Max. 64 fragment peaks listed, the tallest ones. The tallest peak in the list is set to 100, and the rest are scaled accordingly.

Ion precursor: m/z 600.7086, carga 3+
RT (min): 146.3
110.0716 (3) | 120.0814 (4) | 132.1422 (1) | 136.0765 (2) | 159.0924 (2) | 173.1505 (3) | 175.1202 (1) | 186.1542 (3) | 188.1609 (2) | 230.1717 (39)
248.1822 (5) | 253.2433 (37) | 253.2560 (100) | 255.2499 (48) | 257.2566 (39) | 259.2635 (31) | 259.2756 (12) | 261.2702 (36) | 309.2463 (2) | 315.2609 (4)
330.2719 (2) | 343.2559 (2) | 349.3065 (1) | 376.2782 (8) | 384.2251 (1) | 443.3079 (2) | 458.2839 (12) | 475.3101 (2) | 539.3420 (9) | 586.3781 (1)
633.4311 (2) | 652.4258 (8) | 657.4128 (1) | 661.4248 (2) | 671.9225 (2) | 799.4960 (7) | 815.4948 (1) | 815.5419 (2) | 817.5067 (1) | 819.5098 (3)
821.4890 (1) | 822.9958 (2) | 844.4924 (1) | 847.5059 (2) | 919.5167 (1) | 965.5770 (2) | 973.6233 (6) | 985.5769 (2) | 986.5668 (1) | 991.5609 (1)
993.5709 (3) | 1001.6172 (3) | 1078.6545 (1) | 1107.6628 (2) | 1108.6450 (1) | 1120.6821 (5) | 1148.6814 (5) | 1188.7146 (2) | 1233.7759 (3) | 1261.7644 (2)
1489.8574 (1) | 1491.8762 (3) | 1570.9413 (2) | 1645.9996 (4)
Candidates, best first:
#1 (tmt)-IDK(tmt)WFLYK(tmt), probability 0.90
PTMs: a TMT 6/10/11-plex tag on the N-terminus, a TMT 6/10/11-plex tag on K3 and a TMT 6/10/11-plex tag on K8
Error: +4.7 ppm
Share of listed intensity explained: 22%
Protein: Multifunctional protein CAD (MGAL_10B027327, A0A8B6FPV1)
Organism: Mytilus galloprovincialis
Observed mass: 1799.104 Da
Order not shown by the fragments: none
Peak annotations: immonium F (120.0814), immonium Y (136.0765), immonium W (159.0924), intact tag (230.1717), a1 (315.2609), b1 (343.2559), y1 (376.2782), b2 (458.2839), y2 (539.3420), y3 (652.4258), y6^2 (671.9225), y4 (799.4960), b3 (815.5419), a4 (973.6233), y5 (985.5769), b4 (1001.6172)

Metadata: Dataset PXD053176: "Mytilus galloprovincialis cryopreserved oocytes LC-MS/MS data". Taxonomy: Mytilus galloprovincialis. Sample conditions: material: oocytes; multiplexed conditions: seawater control, DMSO 1.5 M, ethylene glycol 1.5 M, each cryoprotectant with flash freezing or monitored slow freezing; fraction: 8. Proteolysis: trypsin. The instrument used was LTQ Orbitrap Elite.